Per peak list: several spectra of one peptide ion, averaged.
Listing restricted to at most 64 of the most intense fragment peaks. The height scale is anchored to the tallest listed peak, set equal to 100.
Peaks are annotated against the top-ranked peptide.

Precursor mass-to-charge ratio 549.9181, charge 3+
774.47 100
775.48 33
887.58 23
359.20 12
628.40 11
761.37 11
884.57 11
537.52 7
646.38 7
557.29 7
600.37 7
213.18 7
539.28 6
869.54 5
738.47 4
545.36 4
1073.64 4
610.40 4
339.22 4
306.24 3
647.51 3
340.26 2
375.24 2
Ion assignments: 359.20: y6^2, 774.47: y7, 887.58: y8, 1073.64: y9, 537.52: y9^2, 738.47: y13^2, 761.37: b7, 869.54: y8-H2O, 557.29: b6-H2O, 375.24: a4, 775.48: y7 M+1
Candidates:
1. N(deam)GETGDWIGTFQGHK	strong
Molecular formula: C72H102N20O25 | Share of listed intensity explained: 75% | Bonds covered: 5 of 14 | Residues the ladder does not order: N1-G2, E3-D6, T10-K15

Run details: This one is from Zea mays. Fragmentation = HCD. Fragment m/z values are accurate only to about 0.5.